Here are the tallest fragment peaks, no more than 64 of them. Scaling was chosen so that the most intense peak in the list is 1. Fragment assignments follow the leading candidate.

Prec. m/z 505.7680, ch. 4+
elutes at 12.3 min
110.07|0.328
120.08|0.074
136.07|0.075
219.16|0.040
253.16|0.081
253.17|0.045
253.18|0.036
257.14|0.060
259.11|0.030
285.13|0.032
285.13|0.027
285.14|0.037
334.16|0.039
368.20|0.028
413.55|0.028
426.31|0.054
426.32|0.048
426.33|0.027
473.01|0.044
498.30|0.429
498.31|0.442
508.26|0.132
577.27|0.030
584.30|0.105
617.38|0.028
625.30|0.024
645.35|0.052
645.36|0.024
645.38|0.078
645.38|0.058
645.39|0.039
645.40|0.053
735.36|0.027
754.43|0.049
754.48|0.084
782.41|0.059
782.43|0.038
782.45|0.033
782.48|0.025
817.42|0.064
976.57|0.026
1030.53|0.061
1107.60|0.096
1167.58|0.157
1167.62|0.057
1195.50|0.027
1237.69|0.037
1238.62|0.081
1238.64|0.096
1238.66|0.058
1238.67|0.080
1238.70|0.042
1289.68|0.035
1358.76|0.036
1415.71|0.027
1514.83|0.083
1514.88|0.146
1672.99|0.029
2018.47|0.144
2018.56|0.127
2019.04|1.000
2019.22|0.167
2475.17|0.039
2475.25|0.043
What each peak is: {"y6": 817.42, "y8": 1030.53, "y9": 1167.58, "y9++": 584.30, "y10": 1238.64, "y10+++": 413.55, "y12+++": 508.26, "b4": 498.30, "b5": 645.38, "b6": 782.43, "b2-NH3": 253.16, "a5": 617.38, "imm. H": 110.07, "imm. F": 120.08}
Rank 1: LRLDFHAHGRHFNLRM
Posterior probability: 0.90
Mods: none; Calculated monoisotopic mass: 2019.0486 Da; Intensity explained: 30%; Cleavages seen: 6 of 15; Protein match: Disintegrin and metalloproteinase domain-containing protein 10 (ADAM10, O14672); Organism: Homo sapiens

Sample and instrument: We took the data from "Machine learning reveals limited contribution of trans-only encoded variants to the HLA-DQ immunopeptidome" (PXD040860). This one is from Homo sapiens. These peptides were analyzed without prior protease digestion. Acquisition was done on TripleTOF 5600.